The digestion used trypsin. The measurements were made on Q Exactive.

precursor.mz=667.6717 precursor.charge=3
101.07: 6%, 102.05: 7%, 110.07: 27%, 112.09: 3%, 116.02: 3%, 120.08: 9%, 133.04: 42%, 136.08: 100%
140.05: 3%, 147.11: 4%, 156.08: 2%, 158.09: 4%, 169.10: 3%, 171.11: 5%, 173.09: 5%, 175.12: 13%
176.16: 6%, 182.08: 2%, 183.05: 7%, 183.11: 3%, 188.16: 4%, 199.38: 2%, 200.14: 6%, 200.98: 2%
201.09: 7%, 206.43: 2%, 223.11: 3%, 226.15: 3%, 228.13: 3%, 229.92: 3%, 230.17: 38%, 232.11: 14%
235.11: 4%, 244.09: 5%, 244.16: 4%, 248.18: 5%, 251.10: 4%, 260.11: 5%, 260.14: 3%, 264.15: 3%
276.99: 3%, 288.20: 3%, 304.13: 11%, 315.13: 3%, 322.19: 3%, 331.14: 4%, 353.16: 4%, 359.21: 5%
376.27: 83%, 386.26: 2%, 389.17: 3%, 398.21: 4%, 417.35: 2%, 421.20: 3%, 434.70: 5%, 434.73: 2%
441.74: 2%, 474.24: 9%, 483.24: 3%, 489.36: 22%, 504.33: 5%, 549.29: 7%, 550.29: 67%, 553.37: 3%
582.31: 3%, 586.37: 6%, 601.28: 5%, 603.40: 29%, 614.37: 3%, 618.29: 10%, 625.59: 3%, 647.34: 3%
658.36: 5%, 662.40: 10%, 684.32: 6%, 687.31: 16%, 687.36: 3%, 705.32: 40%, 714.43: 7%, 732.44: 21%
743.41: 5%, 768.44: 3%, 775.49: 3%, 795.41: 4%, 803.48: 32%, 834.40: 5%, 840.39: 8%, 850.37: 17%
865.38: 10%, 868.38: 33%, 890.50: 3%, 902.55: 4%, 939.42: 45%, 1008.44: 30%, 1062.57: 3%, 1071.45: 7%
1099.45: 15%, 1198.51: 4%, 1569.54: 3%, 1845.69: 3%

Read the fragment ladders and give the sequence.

The precursor m/z of 667.6717 at charge 3+ translates to a neutral mass of 1999.993 Da.

The y ions, taken from the C-terminus, build up from water plus a proton (19.018):
y1 376.27: +357.25 = K(+229.16)
y2 489.36: +113.09 = L/I
y3 603.40: +114.04 = N
y4 732.44: +129.04 = E
y5 803.48: +71.04 = A
y6 902.55: +99.07 = V
y7 1062.57: +160.02 = C(+57.02)
Last y -> MH+ (whole peptide): 938.43 = a gap, left open

b ladder as read from the N-terminus, with a proton (1.007) as the base:
b1 359.21: +358.20 = E with the terminal +229.16
b2 474.24: +115.03 = D
b4 618.29: +144.05 = perhaps G + S (order unknown)
b5 705.32: +87.03 = S
b6 868.38: +163.06 = Y
b7 939.42: +71.04 = A
b8 1099.45: +160.03 = C(+57.02)
b9 1198.51: +99.06 = V

From these steps alone: [+229.1629]-ED<gap 144.05>SYAC[+57.0215]VAENLK[+229.1629]. I and L are not distinguished.

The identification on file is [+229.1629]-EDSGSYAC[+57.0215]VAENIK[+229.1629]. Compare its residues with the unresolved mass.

Gap 144.05 -> SG (144.053)
Total: 1999.993 Da calculated, 1999.993 Da from the precursor.

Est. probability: 99%
Identified fragments: 376.27 y1; 489.36 y2; 603.40 y3; 732.44 y4; 803.48 y5; 902.55 y6; 1062.57 y7; 359.21 b1; 474.24 b2; 618.29 b4; 705.32 b5; 868.38 b6; 939.42 b7; 1099.45 b8; 1198.51 b9; 586.37 y3-NH3; 714.43 y4-H2O; 687.31 b5-H2O; 850.37 b6-H2O; 840.39 a6; 171.11 internal VA; 173.09 internal AE-CO; 200.14 internal NI-CO; 201.09 internal AE; 223.11 internal SY-CO; 228.13 internal NI; 232.11 internal C[+57.0215]V-CO; 235.11 internal YA; 244.09 internal EN; 251.10 internal SY; 260.11 internal C[+57.0215]V; 315.13 internal AEN; 331.14 internal AC[+57.0215]V; 102.05 immonium E; 133.04 immonium C(cam); 136.08 immonium Y; 230.17 cleaved tag